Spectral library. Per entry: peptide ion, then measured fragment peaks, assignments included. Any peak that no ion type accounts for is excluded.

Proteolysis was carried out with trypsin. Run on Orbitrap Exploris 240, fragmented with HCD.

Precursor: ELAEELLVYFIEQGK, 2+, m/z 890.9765
101.071 15 imm. Q
102.055 27 a1+
120.081 41 imm. F
129.102 28 y1-H2O+
136.076 33 imm. Y
147.113 11 y1+
157.134 16 internal LA-CO
185.129 31 internal LA
199.181 10 internal LL-CO
201.087 50 internal AE
204.135 26 y2+
215.139 84 a2+
225.124 11 b2-H2O+
227.176 11 internal LL
243.134 60 b2+
259.093 24 internal EE
296.161 19 b3-H2O+
311.139 9 internal YF
314.173 21 b3+
315.168 12 y3-NH3+
330.130 32 internal AEE
332.193 34 y3+
354.167 12 internal EEL-H2O
356.220 14 internal ELL
372.176 19 internal EEL
390.200 13 internal FIE
425.203 21 b4-H2O+
443.216 38 b4+
461.237 44 y4+
485.262 8 internal EELL
544.263 9 a5+
553.267 9 internal YFIE
554.246 27 b5-H2O+
572.257 22 b5+
574.320 34 y5+
667.329 15 b6-H2O+
685.341 27 b6+
721.391 45 y6+
798.429 14 b7+
884.453 100 y7+
983.522 79 y8+
1096.605 64 y9+
1209.695 29 y10+
1338.728 22 y11+
1467.777 11 y12+
Probability: 99%

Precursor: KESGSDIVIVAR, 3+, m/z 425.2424
102.055 8 imm. E
158.093 8 y1-NH3+
173.092 7 b3++
175.119 49 y1+
229.130 7 y2-NH3+
246.156 18 y2+
345.225 58 y3+
458.309 100 y4+
557.378 37 y5+
604.257 64 b6+
699.336 7 b7-H2O+
717.342 56 b7+
816.409 15 b8+
Probability: 99%

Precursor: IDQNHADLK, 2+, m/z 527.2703
101.071 30 imm. Q
110.072 21 imm. H
129.102 86 y1-H2O+
130.086 39 y1-NH3+
147.113 79 y1+
201.124 21 a2+
229.118 18 b2+
242.187 8 y2-H2O+
260.197 100 y2+
324.131 12 internal HAD
404.210 12 y7-H2O++
404.701 19 y7-NH3++
446.262 12 y4+
470.729 36 y8++
580.284 11 a5+
583.320 9 y5+
608.279 14 b5+
679.316 10 b6+
697.362 14 y6+
776.339 8 b7-H2O+
777.319 13 b7-NH3+
794.343 69 b7+
808.398 14 y7-NH3+
825.419 13 y7+
907.429 8 b8+
940.448 47 y8+
Probability: 99%

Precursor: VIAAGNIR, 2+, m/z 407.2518
158.093 6 y1-NH3+
175.119 31 y1+
185.165 60 a2+
213.160 16 b2+
288.204 7 y2+
459.268 11 y4+
530.304 18 y5+
601.342 100 y6+
714.431 7 y7+
Probability: 99%

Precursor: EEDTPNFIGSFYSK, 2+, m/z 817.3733
102.055 15 a1+
120.081 82 imm. F
129.102 28 y1-H2O+
136.076 12 imm. Y
147.113 10 y1+
231.098 100 a2+
234.145 13 y2+
241.082 23 b2-H2O+
259.093 11 b2+
356.109 17 b3-H2O+
359.171 11 internal PNF
397.209 8 y3+
457.158 19 b4-H2O+
544.279 9 y4+
580.293 17 y10++
631.310 12 y5+
688.331 45 y6+
801.414 24 y7+
948.486 15 y8+
1159.581 61 y10+
Probability: 99%

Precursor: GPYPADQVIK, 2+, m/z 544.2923
101.071 13 imm. Q
127.087 61 a2+
129.102 56 y1-H2O+
130.086 13 y1-NH3+
136.076 81 imm. Y
147.113 32 y1+
155.082 100 b2+
290.150 10 a3+
318.145 14 b3+
385.724 22 y7++
412.184 14 internal PADQ
511.251 20 internal PADQV
602.353 10 y5+
624.337 10 internal PADQVI
673.388 11 y6+
770.442 98 y7+
933.506 16 y8+
Probability: 98%